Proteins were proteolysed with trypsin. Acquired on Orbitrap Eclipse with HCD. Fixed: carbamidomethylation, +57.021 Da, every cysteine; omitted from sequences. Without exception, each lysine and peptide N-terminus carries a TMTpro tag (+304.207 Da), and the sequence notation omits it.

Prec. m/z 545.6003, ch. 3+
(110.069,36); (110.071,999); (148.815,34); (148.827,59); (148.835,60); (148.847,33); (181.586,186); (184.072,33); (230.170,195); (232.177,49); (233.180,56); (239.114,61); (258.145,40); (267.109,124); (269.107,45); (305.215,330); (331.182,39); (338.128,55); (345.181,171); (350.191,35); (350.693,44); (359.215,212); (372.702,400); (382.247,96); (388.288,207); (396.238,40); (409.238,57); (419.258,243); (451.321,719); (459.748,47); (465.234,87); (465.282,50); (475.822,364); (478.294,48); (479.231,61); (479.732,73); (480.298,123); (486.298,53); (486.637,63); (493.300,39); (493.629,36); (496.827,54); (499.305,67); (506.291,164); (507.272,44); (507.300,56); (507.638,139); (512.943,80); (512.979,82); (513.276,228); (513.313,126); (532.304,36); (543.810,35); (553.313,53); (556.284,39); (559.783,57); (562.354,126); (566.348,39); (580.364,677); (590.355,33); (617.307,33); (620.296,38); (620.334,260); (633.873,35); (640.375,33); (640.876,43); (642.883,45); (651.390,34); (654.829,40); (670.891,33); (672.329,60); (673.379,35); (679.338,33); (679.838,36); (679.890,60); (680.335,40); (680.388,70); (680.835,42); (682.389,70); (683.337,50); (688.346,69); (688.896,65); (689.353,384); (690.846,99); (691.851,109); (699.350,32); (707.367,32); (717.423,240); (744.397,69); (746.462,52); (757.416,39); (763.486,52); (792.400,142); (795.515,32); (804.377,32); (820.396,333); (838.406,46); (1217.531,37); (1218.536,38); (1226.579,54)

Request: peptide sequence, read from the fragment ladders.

The precursor has m/z 545.6003 and charge 3+, which gives a neutral mass of 1633.779 Da.

y series from the C-terminal end, starting value H2O + H+ (19.018):
y1 451.321: +432.303 = K(+304.21)
y2 580.364: +129.043 = E
y3 717.423: +137.059 = H
Spacing between the final y ion and MH+: 917.36 = residues left unassigned

b ladder as read from the N-terminus, with a proton (1.007) as the base:
b1 419.258: +418.251 = N with the terminal +304.21
b2 506.291: +87.033 = S
b3 620.334: +114.043 = N

Joining the ladders at b 620.334 and y 717.423: 298.04 = residues left unassigned

These singly charged ions give only part of the sequence: NSN<298.04>HEK.

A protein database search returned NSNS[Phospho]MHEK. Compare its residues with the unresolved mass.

298.04 Da is S[Phospho]M, whose residues add up to 298.039.
The peptide's calculated mass is 1633.778 Da.

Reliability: confident
Fragment ions: 110.07 [Imm-H]; 239.11 [int. HE-28]; 267.11 [int. HE]; 269.11 [int. MH]; 305.22 [whole tag]; 359.22 [y3^2+]; 419.26 [b1]; 451.32 [y1]; 478.29 [a2]; 479.23 [b6-98^2+]; 479.73 [b6-98^2+ 13C]; 506.29 [b2]; 512.94 [prec-98^3+]; 559.78 [y7-98^2+]; 562.35 [y2-18]; 580.36 [y2]; 620.33 [b3]; 689.35 [b4-98]; 717.42 [y3]; 820.40 [b5-98]